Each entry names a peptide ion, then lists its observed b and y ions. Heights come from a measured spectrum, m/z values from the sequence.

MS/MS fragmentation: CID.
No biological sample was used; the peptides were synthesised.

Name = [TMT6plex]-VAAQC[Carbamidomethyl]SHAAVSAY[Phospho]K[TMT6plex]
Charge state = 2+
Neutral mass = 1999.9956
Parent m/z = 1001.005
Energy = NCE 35
329.239 (4) <b1>
376.276 (8) <y1>
400.276 (6) <b2>
471.313 (7) <b3>
492.250 (1) <b7 2+>
527.769 (1) <b8 2+>
563.287 (1) <b9 2+>
578.292 (1) <y8 2+>
599.371 (9) <b4>
612.821 (1) <b10 2+>
619.305 (7) <y2>
656.337 (2) <b11 2+>
690.343 (9) <y3>
691.856 (2) <b12 2+>
701.823 (2) <y10 2+>
759.402 (14) <b5>
765.852 (1) <y11 2+>
777.375 (38) <y4>
801.371 (4) <y12 2+>
813.371 (3) <b13 2+>
836.889 (12) <y13 2+>
846.434 (10) <b6>
876.443 (16) <y5>
947.480 (42) <y6>
983.493 (100) <b7>
1018.517 (13) <y7>
1054.530 (19) <b8>
1125.567 (20) <b9>
1155.576 (7) <y8>
1224.636 (32) <b10>
1242.608 (7) <y9>
1311.668 (4) <b11>
1382.705 (5) <b12>
1402.639 (3) <y10>
1601.734 (4) <y12>
1625.734 (3) <b13>
1672.772 (4) <y13>

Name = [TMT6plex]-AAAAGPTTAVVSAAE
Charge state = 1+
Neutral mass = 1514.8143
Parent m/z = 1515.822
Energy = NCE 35
443.282 (8) <b3>
514.319 (16) <b4>
571.340 (18) <b5>
668.393 (1) <b6>
769.441 (12) <b7>
870.488 (23) <b8>
941.525 (56) <b9>
945.489 (1) <y10>
1002.510 (2) <y11>
1040.594 (100) <b10>
1139.662 (91) <b11>
1226.694 (36) <b12>
1297.731 (20) <b13>
1368.768 (53) <b14>

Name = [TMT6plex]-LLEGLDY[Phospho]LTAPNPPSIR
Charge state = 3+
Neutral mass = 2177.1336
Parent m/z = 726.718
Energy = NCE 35
285.174 (4) <y5 2+>
288.203 (2) <y2>
343.254 (5) <b1>
375.235 (3) <y3>
390.722 (42) <y7 2+>
426.240 (6) <y8 2+>
456.338 (6) <b2>
472.288 (7) <y4>
476.764 (3) <y9 2+>
533.306 (2) <y10 2+>
569.341 (43) <y5>
585.381 (7) <b3>
642.402 (17) <b4>
683.383 (22) <y6>
712.334 (83) <y12 2+>
755.486 (4) <b5>
768.877 (2) <y13 2+>
780.436 (100) <y7>
797.387 (5) <y14 2+>
851.473 (16) <y8>
861.909 (9) <y15 2+>
870.513 (7) <b6>
918.451 (4) <y16 2+>
952.521 (13) <y9>
1113.543 (10) <b7>
1226.627 (5) <b8>
1327.675 (2) <b9>
1398.712 (17) <b10>
1609.808 (1) <b12>

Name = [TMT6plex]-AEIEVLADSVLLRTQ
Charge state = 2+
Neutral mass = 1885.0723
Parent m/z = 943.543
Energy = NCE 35
301.207 (5) <b1>
404.225 (3) <y3>
430.250 (24) <b2>
517.309 (4) <y4>
543.334 (14) <b3>
630.393 (6) <y5>
672.377 (47) <b4>
729.462 (4) <y6>
771.445 (42) <b5>
816.494 (100) <y7>
819.985 (37) <b13 2+>
870.509 (25) <b14 2+>
884.529 (29) <b6>
931.521 (6) <y8>
955.566 (10) <b7>
1002.558 (23) <y9>
1070.593 (67) <b8>
1115.642 (26) <y10>
1157.625 (6) <b9>
1214.710 (21) <y11>
1256.694 (2) <b10>
1343.753 (16) <y12>
1369.778 (7) <b11>
1456.837 (13) <y13>
1482.862 (4) <b12>
1585.880 (7) <y14>
1638.963 (1) <b13>

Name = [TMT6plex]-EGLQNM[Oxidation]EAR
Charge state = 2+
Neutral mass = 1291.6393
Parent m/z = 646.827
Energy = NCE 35
246.156 (100) <y2>
359.213 (33) <b1>
934.441 (33) <y8>
1047.498 (67) <b7>